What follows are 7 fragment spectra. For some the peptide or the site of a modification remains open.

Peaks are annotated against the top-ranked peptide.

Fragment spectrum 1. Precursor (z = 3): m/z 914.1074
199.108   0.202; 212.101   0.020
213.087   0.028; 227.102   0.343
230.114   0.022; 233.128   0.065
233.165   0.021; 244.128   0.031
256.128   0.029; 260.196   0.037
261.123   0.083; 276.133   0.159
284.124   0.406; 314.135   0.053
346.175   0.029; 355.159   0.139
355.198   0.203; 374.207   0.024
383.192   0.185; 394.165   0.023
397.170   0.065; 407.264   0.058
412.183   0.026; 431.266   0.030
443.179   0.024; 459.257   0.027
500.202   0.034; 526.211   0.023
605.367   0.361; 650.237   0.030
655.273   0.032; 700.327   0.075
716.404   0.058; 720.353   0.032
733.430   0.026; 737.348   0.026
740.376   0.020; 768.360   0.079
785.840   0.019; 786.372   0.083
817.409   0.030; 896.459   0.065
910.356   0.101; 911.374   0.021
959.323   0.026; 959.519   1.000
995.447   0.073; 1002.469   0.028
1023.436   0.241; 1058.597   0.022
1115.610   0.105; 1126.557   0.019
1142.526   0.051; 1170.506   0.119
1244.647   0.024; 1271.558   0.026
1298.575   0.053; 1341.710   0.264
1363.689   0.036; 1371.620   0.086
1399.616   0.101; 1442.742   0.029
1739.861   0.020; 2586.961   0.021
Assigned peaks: y8 = 959.519, internal GPE = 284.124, y5 = 605.367, internal PE = 227.102, y12 = 1341.710, b10 = 1023.436, internal TP = 199.108, internal PEGV = 383.192, internal FQ = 276.133, internal PEQ = 355.159, b11 = 1170.506, y10 = 1115.610, b13 = 1399.616, b9 = 910.356, a13 = 1371.620, internal PY = 261.123, internal PEQPTF = 700.327, a10 = 995.447, internal PY-CO = 233.128, y3 = 407.264, y6-NH3 = 716.404, internal PES = 314.135, b12 = 1298.575, y2 = 260.196, b7 = 650.237, y13 = 1442.742, internal PTF = 346.175, internal PTFL = 459.257, b5 = 412.183, y6 = 733.430, internal PYI = 374.207, y11 = 1244.647, b5-H2O = 394.165, y9 = 1058.597, internal QT = 230.114, internal QT-H2O = 212.101
Proposed sequence: GAGPESEPYIFQTPEGVPEQPTFLK with a sodium ion in place of a proton (+21.982 Da); the site is not settled - 90%
Source protein: Neural cell adhesion molecule L1-like protein (CHL1, O00533)

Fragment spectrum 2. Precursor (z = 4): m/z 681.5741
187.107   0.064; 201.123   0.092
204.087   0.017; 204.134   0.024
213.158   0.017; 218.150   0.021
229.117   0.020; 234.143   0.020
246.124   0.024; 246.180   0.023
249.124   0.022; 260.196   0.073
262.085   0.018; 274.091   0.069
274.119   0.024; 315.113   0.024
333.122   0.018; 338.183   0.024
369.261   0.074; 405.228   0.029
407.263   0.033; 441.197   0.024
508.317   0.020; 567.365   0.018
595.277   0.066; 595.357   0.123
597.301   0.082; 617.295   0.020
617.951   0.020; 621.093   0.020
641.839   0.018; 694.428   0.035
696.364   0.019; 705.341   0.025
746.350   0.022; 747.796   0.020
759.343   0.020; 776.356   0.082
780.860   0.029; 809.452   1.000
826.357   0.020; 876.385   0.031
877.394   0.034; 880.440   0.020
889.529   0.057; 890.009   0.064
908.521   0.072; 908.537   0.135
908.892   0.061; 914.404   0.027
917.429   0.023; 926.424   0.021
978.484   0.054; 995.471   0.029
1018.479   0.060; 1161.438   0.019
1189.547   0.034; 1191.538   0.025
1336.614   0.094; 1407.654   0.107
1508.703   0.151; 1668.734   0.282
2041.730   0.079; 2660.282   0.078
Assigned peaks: b7 = 809.452, y13 = 1668.734, y12 = 1508.703, b5 = 595.357, y11 = 1407.654, y10 = 1336.614, internal EV-CO = 201.123, b3 = 369.261, y2 = 260.196, b8 = 908.521, y9++ = 595.277, b6 = 694.428, y9 = 1189.547, y3 = 407.263, b7++ = 405.228, y8 = 995.471, internal PEVD = 441.197, y3++ = 204.134, internal C(cam)TA-H2O = 315.113, y12-NH3++ = 746.350, internal TF = 249.124, y13-NH3++ = 826.357, y4 = 508.317, y7 = 880.440, internal EV = 229.117, a5 = 567.365, internal C(cam)TA = 333.122, internal C(cam)T = 262.085, b2 = 213.158
Proposed sequence: LVRPEVDVM(ox)C(cam)TAFH(cam)DNEETFLK - 90%
Monoisotopic mass: 2722.2731 Da; Cleavages seen: 16 of 21; Source protein: Albumin (ALB, P02768); Order not shown by the fragments: L1-V2, P4-E5, N16-E18, L21-K22

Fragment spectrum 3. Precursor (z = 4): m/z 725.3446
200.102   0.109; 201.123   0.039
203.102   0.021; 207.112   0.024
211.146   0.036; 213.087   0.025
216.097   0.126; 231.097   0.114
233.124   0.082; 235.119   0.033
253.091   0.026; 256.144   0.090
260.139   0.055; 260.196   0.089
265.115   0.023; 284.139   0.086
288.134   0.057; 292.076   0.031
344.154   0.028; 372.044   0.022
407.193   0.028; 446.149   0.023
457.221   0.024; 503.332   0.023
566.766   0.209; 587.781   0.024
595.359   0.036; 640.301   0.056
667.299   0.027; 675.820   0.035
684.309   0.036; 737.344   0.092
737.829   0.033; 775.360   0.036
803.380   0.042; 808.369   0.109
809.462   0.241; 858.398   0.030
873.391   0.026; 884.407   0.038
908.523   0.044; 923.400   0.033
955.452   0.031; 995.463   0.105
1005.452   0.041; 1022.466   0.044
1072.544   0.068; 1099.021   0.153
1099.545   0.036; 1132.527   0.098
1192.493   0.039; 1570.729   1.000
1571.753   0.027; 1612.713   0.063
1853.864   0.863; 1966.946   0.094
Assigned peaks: y13 = 1570.729, y15 = 1853.864, y18++ = 1099.021, b3 = 216.097, internal TE = 231.097, y7 = 808.369, internal AQ = 200.102, y10-H2O = 1132.527, y16 = 1966.946, y12++ = 737.344, internal PW-CO = 256.144, internal PW = 284.139, internal TW = 288.134, y11++ = 640.301, internal TW-CO = 260.139, y9 = 1022.466, b8 = 803.380, y9-NH3 = 1005.452, b7-H2O = 684.309, internal LP = 211.146, y8 = 923.400, internal C(cam)M = 292.076, b4 = 344.154, y3 = 407.193, internal TE-H2O = 213.087, internal TE-CO = 203.102
Proposed sequence: SGAQATWTELPWPH(cam)EKVDGALC(cam)MEK - 60%; else SGAQATWTELPWPHEK(cam)VDGALC(cam)MEK - 5%
Too few site-determining ions to place the modification firmly.

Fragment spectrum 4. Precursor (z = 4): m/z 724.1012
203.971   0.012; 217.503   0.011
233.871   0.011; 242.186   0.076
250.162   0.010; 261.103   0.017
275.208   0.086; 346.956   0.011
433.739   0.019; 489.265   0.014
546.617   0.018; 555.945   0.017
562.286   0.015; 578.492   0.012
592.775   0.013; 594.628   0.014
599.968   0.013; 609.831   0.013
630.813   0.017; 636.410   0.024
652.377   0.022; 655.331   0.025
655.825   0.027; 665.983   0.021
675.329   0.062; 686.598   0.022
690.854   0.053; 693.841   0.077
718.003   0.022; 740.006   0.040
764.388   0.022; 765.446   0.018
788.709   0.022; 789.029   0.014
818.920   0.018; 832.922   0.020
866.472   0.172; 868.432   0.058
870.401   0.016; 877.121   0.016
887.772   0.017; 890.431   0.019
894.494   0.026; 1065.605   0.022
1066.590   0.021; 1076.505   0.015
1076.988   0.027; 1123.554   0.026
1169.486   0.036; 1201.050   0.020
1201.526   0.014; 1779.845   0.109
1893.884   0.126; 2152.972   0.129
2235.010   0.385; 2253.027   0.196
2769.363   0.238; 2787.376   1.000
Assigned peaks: no ion series assigned
Proposed sequence: no confident match

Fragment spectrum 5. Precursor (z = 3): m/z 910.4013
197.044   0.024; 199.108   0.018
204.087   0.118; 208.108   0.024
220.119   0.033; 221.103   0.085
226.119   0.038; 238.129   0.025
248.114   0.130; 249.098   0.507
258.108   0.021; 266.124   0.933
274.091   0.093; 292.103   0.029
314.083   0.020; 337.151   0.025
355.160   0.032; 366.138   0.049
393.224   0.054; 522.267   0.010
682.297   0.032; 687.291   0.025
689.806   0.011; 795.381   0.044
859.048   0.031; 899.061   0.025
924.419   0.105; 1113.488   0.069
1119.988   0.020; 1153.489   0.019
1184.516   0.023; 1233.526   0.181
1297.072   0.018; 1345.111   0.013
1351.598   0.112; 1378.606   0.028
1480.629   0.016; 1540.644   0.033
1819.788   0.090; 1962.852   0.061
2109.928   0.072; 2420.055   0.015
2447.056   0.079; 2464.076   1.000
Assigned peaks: no ion series assigned
Proposed sequence: unassigned

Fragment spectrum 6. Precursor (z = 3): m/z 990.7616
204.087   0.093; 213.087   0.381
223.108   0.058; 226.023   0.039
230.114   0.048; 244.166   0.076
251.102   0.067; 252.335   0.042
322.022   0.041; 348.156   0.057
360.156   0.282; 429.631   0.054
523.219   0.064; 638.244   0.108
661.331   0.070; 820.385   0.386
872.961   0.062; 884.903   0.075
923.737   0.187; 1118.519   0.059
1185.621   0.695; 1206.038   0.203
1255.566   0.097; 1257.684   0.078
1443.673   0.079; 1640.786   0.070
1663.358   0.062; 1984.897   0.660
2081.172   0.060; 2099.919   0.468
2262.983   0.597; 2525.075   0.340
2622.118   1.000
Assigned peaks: no ion series assigned
Proposed sequence: unknown

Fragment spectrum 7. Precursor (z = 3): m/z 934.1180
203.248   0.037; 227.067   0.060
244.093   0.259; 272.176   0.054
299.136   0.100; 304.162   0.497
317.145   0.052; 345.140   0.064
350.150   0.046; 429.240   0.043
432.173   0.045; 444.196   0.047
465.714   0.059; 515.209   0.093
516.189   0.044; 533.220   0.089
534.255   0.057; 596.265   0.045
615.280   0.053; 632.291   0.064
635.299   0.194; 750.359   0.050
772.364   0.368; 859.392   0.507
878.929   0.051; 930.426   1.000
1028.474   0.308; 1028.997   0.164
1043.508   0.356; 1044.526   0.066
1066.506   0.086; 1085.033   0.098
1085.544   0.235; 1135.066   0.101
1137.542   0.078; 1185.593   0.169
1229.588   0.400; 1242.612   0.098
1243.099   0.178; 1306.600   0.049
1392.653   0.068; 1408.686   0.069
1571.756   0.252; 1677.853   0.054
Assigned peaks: y8 = 930.426, y7 = 859.392, y2 = 304.162, y10 = 1229.588, y6 = 772.364, y9 = 1043.508, internal QD = 244.093, b15 = 1571.756, y19++ iso1 = 1085.544, y5 = 635.299, b3-H2O = 299.136, y22++ = 1242.612, y19++ = 1085.033, b5-H2O = 515.209, b5 = 533.220, b10 = 1066.506, b11 = 1137.542, b14 = 1408.686, y11 = 1392.653, b6 = 632.291, internal TQD = 345.140, y8++ = 465.714, y4 = 534.255, b3 = 317.145, internal YW = 350.150, b4 = 432.173, b5-NH3 = 516.189
Proposed sequence: STQDTVIALDALSAYWIASHTTEER plus a sodium ion in place of a proton (+21.982 Da), site not determined - 90%

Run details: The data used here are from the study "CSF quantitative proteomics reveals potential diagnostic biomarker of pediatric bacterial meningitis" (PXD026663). The origin of the sample is Homo sapiens. enzyme=trypsin. The data come from Q Exactive. Note that fragments of known charge are reported as if singly charged.